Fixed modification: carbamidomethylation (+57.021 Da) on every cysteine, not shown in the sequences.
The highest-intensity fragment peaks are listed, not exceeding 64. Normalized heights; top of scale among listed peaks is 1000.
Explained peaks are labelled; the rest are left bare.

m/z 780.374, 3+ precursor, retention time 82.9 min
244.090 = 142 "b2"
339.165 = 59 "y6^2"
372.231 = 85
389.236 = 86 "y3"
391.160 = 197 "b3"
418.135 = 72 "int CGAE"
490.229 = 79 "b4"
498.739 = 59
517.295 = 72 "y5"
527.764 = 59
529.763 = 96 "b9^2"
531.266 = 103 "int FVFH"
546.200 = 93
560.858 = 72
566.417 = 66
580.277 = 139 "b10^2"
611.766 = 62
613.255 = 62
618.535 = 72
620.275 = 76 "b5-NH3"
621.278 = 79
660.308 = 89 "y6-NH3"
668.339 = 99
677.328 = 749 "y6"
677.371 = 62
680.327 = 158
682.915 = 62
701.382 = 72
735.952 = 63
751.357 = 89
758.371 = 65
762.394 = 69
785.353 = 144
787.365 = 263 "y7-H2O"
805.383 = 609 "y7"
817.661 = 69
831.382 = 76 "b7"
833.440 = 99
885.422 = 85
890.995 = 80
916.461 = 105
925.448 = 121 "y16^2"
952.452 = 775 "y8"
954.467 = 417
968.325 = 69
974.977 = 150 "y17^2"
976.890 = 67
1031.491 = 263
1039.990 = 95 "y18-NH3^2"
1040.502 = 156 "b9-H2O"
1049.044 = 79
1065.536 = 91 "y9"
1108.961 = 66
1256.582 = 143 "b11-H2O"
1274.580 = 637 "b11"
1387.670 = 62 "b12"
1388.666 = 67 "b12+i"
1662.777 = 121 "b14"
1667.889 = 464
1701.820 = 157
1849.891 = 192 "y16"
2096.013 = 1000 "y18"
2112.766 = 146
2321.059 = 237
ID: DQFVFHGINTDIFQCGAELK 0.99
Chemical formula: C105H155N27O32S; Explained intensity: 62%; Measured neutral mass: 2338.100 Da; Residues whose order the peaks leave open: D1-Q2, F5-G7, I8-N9, G16-A17, E18-K20

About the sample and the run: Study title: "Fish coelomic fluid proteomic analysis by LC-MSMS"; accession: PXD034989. Digest: trypsin. Source instrument: timsTOF Pro.